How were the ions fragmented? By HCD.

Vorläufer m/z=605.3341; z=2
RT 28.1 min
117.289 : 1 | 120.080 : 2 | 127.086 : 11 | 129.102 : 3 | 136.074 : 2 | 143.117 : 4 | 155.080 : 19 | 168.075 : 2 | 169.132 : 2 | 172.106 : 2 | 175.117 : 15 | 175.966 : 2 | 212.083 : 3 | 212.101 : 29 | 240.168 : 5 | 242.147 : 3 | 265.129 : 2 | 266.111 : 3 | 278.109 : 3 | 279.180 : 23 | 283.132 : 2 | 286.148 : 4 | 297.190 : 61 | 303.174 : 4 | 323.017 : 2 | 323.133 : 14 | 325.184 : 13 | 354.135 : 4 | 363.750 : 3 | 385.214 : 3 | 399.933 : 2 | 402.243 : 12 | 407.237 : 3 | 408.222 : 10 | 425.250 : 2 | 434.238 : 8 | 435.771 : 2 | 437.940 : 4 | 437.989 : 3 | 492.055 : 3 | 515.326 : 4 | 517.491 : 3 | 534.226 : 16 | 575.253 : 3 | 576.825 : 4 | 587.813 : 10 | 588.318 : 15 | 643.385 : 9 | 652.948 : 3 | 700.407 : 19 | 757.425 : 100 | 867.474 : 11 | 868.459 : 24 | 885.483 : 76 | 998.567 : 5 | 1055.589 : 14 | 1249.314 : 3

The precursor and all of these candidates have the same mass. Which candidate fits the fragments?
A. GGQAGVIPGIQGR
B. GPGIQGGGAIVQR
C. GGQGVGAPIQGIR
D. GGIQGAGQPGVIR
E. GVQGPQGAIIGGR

The answer is B, GPGIQGGGAIVQR.

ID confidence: 99%
Explained peaks:
a2	127.086
b2	155.080
y1	175.117
b3	212.101
int. IQ	242.147
y2-NH3	286.148
a4	297.190
y2	303.174
b4	325.184
y3-NH3	385.214
y3	402.243
y4	515.326
y12^2+	576.825
y6	643.385
y7	700.407
y8	757.425
y9-NH3	868.459
y9	885.483
y10	998.567
y11	1055.589